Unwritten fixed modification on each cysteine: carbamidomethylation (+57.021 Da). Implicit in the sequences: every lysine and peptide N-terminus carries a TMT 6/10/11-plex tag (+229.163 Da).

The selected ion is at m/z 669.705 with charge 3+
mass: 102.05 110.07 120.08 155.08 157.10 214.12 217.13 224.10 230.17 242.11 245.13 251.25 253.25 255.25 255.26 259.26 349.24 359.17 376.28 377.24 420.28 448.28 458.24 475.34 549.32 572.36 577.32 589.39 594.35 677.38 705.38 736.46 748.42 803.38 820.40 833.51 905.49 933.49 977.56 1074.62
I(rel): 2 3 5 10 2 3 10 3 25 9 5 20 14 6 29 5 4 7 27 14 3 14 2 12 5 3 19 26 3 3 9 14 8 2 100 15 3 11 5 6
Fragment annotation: 102.05 = immonium E, 120.08 = immonium F, 155.08 = int. PG, 214.12 = int. NV, 217.13 = int. PF-CO, 224.10 = int. PGS-H2O, 230.17 = whole tag, 242.11 = int. PGS, 245.13 = int. PF, 349.24 = a1, 359.17 = int. PFN, 376.28 = y1, 377.24 = b1, 420.28 = a2, 448.28 = b2, 458.24 = int. PFNV, 475.34 = y2, 549.32 = a3, 572.36 = y3-NH3, 577.32 = b3, 589.39 = y3, 677.38 = a4, 705.38 = b4, 736.46 = y4, 803.38 = b5-NH3, 820.40 = b5, 833.51 = y5, 905.49 = a6, 933.49 = b6, 977.56 = y7, 1074.62 = y8
Sequences that fit:
  FAEQDIPGSPFNVK	0.99
Chemical formula: C87[13C]8H145N19[15N]2O26; Bond coverage: 12 of 13; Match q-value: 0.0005; Species: Mytilus galloprovincialis; Order not shown by the fragments: G8-S9

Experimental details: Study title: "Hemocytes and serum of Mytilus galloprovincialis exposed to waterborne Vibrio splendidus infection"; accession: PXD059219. The material is from Mytilus galloprovincialis. Sample conditions: run type: fraction series; material: hemocytes; tmt mix: 5 control and 5 Vibrio splendidus infected pools; fraction: high pH fraction 6. The protein sample was treated with trypsin for digestion. The measurements were made on LTQ Orbitrap Elite.